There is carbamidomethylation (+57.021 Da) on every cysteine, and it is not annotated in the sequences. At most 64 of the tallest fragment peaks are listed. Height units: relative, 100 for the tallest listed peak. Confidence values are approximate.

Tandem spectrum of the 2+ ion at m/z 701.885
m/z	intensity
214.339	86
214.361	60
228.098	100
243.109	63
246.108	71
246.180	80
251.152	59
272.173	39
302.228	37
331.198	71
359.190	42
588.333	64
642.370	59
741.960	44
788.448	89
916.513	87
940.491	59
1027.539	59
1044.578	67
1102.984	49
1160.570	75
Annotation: 228.098 = b3-H2O+ | 246.108 = b3+ | 246.180 = y2+ | 331.198 = a4+ | 359.190 = b4+ | 588.333 = y5+ | 788.448 = y6+ | 916.513 = y7+ | 1027.539 = y8-NH3+ | 1044.578 = y8+
Candidates, best first: {"TSGLQQK[Lactyl]NVEVK": 0.90}
Formula: C59H103N17O22
Calculated monoisotopic mass: 1401.7464 Da
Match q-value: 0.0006
Protein: Mortality factor 4-like protein 1 (MORF4L1, Q9UBU8)
Position in protein: 137-148
Species: Homo sapiens
Residues the ladder does not order: T1-G3, N8-E10, V11-K12

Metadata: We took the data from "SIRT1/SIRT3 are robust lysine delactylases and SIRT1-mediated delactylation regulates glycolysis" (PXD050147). The sample was taken from Homo sapiens. Conditions of this sample: strain: HepG2; material: cells; health: hepatoblastoma; genotype: SIRT1 knockout; extract: lysine lactylation peptide enrichment (pan anti-Kla). Enzymatic digestion was performed using trypsin. Setup: Q Exactive HF, HCD.